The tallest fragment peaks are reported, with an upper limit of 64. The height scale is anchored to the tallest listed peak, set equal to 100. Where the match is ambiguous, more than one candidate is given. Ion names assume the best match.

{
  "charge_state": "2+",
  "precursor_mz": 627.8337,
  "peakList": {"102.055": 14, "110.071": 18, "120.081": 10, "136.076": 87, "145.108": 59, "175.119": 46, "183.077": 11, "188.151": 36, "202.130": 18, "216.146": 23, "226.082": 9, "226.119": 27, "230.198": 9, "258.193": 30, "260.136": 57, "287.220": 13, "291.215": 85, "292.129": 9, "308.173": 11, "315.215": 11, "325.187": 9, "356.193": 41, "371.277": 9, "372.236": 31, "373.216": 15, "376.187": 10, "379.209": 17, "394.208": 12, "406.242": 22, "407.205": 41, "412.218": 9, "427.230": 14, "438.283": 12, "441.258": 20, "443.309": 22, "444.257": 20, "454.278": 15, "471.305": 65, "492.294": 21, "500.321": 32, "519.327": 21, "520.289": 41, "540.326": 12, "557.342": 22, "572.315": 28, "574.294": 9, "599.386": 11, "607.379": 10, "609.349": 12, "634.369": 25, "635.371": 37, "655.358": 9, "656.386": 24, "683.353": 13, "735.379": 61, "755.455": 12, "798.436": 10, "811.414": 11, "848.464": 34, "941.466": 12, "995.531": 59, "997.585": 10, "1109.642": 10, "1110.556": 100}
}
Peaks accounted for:
mz,ion
175.119,y1+
373.216,y3+
444.257,y4+
572.315,y5+
735.379,y6+
848.464,y7+
995.531,y8+
260.136,b1+
407.205,b2+
520.289,b3+
683.353,b4+
811.414,b5+
356.193,y3-NH3+
427.230,y4-NH3+
379.209,a2+
492.294,a3+
655.358,a4+
120.081,immonium F
136.076,immonium Y
145.108,tag ion
Top hit: [+144.1021]-DFLYQAPTR
Chance of being right: 99%
Modified residues: an iTRAQ 4-plex tag on the N-terminus; Monoisotopic mass: 1253.6526 Da; Share of listed intensity explained: 42%; Species: Mus musculus; Residues the ladder does not order: P7-T8

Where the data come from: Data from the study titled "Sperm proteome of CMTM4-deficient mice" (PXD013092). The biological material was derived from Mus musculus. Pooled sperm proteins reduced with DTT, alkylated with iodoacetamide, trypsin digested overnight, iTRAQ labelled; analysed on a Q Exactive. Recorded for this sample: material: sperm; itraq mix: Cmtm4 knockout and wild type. enzyme=trypsin. The instrument in this experiment was Q Exactive.